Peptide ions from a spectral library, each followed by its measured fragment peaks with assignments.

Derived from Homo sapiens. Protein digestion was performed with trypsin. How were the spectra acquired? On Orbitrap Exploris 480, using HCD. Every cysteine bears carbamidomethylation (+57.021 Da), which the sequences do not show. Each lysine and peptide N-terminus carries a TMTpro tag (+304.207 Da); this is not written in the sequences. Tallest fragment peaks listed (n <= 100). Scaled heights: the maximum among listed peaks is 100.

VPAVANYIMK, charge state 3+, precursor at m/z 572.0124
(110.071 27%)
(115.087 3%)
(119.049 5%)
(120.081 31%)
(136.062 5%)
(136.076 100%) <immonium Y>
(136.080 2%)
(141.066 4%)
(141.102 3%) <internal PA-CO>
(158.093 4%) <internal AN-CO>
(159.077 4%)
(159.092 10%)
(169.061 3%)
(169.097 6%) <internal PA>
(169.134 5%)
(171.113 4%) <internal AV>
(173.150 3%)
(175.119 12%)
(183.149 3%)
(185.165 3%)
(186.087 16%) <internal AN>
(197.129 2%)
(201.087 3%)
(211.072 3%)
(217.137 3%)
(226.119 3%)
(230.170 27%)
(233.092 3%)
(235.108 4%)
(248.194 3%)
(249.160 6%)
(250.119 11%) <internal NY-CO>
(251.171 9%)
(263.103 3%)
(268.166 3%) <internal PAV>
(273.072 3%)
(278.114 3%) <internal NY>
(285.156 4%) <internal VAN>
(286.691 2%)
(304.130 5%)
(305.214 26%) <whole tag>
(323.225 6%)
(336.224 16%)
(339.202 3%) <internal PAVA>
(349.151 3%) <internal ANY>
(349.734 3%)
(371.743 3%)
(376.252 3%)
(376.288 15%) <a1>
(388.288 9%)
(390.303 3%)
(403.231 3%)
(403.279 6%)
(404.283 97%) <b1>
(417.215 3%)
(418.299 7%)
(433.274 2%)
(434.258 5%)
(451.320 64%) <y1>
(453.247 3%) <internal PAVAN>
(473.305 5%)
(508.343 5%)
(510.295 6%)
(515.316 5%)
(518.259 5%)
(521.291 4%)
(527.808 3%)
(531.383 4%)
(541.807 4%)
(544.377 6%) <a3>
(552.366 5%)
(564.406 3%)
(564.848 8%)
(579.379 3%)
(581.356 6%)
(582.360 67%) <y2>
(592.329 4%)
(593.331 4%)
(603.343 3%)
(617.326 3%)
(622.387 4%)
(643.447 6%) <a4>
(655.920 2%)
(661.348 3%)
(662.350 6%)
(669.916 6%)
(671.441 45%) <b4>
(679.361 5%)
(680.360 6%)
(695.444 19%) <y3>
(716.468 3%)
(720.884 3%)
(724.308 12%)
(726.457 4%)
(742.478 20%) <b5>
(787.510 3%)
(837.393 10%)
(856.521 23%) <b6>
(942.458 2%)
(1171.415 3%)
Confidence in the match: 0.99